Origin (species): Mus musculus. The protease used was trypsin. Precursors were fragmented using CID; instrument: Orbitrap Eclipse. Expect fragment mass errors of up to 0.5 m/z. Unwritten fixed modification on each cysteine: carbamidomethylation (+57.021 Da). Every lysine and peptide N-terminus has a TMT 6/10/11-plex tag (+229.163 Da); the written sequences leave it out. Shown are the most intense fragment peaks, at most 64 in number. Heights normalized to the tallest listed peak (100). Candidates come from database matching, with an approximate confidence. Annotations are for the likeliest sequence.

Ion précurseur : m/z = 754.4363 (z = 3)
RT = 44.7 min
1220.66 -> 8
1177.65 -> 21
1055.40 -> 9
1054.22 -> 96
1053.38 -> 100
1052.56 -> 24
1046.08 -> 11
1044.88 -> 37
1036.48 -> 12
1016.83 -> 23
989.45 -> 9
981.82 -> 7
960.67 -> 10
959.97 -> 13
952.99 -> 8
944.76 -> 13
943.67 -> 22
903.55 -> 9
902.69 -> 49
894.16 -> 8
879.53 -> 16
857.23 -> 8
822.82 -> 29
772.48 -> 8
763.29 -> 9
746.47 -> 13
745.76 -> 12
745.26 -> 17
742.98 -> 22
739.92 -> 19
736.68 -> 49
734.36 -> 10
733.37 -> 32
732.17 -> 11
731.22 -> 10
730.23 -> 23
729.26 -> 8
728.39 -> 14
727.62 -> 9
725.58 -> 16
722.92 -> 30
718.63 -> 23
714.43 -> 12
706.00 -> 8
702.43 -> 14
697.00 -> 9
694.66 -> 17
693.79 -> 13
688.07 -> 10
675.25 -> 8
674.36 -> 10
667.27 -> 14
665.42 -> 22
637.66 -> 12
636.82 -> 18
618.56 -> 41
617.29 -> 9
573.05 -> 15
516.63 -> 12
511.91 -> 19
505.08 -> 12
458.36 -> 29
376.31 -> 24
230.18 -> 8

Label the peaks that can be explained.
376.31 y_1, 618.56 y_3, 989.45 y_6, 902.69 y_11(2+), 959.97 y_12(2+), 458.36 b_2, 674.36 b_4, 516.63 b_5(2+), 573.05 b_6(2+), 636.82 b_7(2+), 822.82 b_10(2+), 943.67 b_12(2+)

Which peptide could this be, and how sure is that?
IDSEKLQNEQLEK [99%]

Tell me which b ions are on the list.
b2, b4, b5, b6, b7, b10 and b12.

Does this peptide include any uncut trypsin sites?
1: after K5.

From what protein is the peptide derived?
Nucleoprotein TPR (Tpr, F6ZDS4), residues 761 to 773.